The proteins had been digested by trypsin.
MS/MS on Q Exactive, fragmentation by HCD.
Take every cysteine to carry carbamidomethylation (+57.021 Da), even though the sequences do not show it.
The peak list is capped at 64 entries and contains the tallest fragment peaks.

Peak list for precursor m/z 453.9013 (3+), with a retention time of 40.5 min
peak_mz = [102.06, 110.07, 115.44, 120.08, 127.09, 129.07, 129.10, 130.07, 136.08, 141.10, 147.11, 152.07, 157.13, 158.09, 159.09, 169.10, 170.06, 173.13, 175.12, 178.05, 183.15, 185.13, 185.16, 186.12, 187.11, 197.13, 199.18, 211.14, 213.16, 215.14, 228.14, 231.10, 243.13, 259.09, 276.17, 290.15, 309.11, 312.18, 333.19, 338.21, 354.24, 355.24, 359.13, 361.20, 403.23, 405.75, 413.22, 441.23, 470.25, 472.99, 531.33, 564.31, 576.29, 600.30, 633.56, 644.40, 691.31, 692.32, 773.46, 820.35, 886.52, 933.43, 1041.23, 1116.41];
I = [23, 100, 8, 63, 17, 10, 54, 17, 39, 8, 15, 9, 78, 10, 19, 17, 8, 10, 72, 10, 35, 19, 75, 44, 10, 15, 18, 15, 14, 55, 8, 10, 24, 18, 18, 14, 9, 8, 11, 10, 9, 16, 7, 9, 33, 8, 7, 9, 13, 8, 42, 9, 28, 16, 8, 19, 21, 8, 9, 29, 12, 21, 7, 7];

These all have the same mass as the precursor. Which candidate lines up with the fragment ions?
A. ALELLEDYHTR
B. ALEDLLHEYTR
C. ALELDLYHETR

A, i.e. ALELLEDYHTR. Matches among the b and y ions: 8 for A, 3 for B and 4 for C.

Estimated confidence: secure
Ions assigned: y1 (175.12); y2 (276.17); y3 (413.22); y4 (576.29); y5 (691.31); y6 (820.35); y7 (933.43); b2 (185.13); y1-NH3 (158.09); a2 (157.13); imm E (102.06); imm H (110.07); imm Y (136.08)